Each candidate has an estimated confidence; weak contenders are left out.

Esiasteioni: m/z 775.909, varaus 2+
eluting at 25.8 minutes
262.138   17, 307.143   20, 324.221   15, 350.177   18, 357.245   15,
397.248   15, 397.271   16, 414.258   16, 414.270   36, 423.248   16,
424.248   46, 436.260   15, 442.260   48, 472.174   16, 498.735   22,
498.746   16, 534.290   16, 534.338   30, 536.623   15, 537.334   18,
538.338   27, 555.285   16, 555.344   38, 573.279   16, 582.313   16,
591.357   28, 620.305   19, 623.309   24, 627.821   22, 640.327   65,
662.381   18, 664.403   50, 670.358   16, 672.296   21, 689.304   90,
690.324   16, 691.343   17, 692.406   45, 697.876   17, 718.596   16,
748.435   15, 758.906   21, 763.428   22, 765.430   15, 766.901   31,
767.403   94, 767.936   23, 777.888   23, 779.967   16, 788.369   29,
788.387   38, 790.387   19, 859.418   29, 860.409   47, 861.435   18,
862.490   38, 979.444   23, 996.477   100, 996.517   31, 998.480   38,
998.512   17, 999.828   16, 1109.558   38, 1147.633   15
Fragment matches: 262.138: y2; 414.270: a5; 424.248: b5-H2O; 442.260: b5; 472.174: int(NNQD); 498.746: y9 2+; 537.334: b6-H2O; 555.285: y10 2+; 555.344: b6; 640.327: y12 2+; 672.296: y6-NH3; 689.304: y6; 692.406: b7; 763.428: b8; 766.901: precursor-H2O 2+; 767.403: precursor-NH3 2+; 788.387: y7; 859.418: y8; 979.444: y9-NH3; 996.477: y9; 1109.558: y10
Sequence: GTIGLIHAVANNQDK, fairly confident, 85%; another sequence or form, doubtful, 15%
Chemical formula: C66H111N21O22; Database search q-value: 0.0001; Peptide ends: one end was not made by the enzyme; Stretches of unproven order: G1-I3, G4-L5, A10-Q13, D14-K15

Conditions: The sample: organism: Macaca fascicularis; material: sperm. Digestion of the proteins employed trypsin. Analysis was carried out on timsTOF Pro.